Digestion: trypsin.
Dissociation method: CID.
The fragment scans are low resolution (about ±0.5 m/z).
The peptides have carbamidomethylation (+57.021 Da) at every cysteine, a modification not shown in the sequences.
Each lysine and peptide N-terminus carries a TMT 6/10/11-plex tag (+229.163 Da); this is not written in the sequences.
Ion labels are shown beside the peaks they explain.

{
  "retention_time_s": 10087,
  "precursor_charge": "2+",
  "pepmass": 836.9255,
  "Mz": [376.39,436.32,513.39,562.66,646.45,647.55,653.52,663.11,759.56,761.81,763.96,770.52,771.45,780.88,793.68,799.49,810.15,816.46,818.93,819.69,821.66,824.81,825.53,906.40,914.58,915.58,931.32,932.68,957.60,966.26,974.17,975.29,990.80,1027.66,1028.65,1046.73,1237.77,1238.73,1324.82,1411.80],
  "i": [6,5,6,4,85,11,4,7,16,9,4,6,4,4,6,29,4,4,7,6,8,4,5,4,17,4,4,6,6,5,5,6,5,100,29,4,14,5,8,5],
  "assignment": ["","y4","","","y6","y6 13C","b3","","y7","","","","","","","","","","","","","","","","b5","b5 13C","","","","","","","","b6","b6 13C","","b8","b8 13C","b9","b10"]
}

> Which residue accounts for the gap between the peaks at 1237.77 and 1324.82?
Delta = 87.05; match: serine (S) (residue mass 87.03).

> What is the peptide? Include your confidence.
EFFNFLPLSSQD
Probability correct: 99%
Close rivals: none in contention

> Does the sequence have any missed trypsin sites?
Zero missed sites.

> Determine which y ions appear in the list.
y4, y6 and y7.

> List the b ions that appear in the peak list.
b3, b5, b6, b8, b9 and b10.